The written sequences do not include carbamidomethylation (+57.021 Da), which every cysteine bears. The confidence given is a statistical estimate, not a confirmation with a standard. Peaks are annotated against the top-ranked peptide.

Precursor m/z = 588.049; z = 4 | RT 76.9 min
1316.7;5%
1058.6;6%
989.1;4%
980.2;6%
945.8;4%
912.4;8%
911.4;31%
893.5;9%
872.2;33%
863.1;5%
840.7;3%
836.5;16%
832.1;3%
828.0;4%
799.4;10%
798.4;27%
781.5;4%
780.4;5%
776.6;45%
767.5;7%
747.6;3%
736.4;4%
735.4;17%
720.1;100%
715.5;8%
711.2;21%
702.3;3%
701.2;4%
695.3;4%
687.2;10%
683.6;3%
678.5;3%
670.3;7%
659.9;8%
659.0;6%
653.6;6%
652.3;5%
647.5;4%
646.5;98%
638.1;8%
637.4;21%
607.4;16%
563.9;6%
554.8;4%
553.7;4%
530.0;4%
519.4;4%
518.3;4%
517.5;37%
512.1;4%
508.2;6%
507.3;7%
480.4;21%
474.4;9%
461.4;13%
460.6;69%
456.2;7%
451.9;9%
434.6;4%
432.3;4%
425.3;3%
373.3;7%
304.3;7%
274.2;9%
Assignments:
274.2: y2 +VR
373.3: y3 +V
607.4: y5 +FS
304.3: y5^2+
678.5: y6 +A
735.4: y7 +G
432.3: y8^2+ +K
517.5: y10^2+ +LG
646.5: y12^2+ +EE
720.1: y13^2+ +F
480.4: y13^3+
776.6: y14^2+ +L
840.7: y15^2+ +Q
507.3: b4
670.3: b5 +Y
798.4: b6 +Q
911.4: b7 +L
1058.6: b8 +F
1316.7: b10 +EE
659.0: b10^2+
715.5: b11^2+ +L
836.5: b14^2+ +GKG
872.2: b15^2+ +A
989.1: b17^2+ +FS
637.4: y12-18^2+
711.2: y13-18^2+
652.3: b5-18
780.4: b6-18
893.5: b7-18
736.4: y7 iso1
799.4: b6 iso1
912.4: b7 iso1
Proposed peptides:
  FTEEYQLFEELGKGAFSVVR	99%
Chemical formula: C109H161N25O33
Explained intensity: 72%
Bond coverage: 13 of 19
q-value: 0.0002
Precursor neutral mass: 2348.167 Da

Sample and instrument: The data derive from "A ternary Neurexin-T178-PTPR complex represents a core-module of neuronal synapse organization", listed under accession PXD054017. The study's record names Mus musculus and Rattus norvegicus. The protease used was trypsin. Fragment m/z values are accurate only to about 0.5.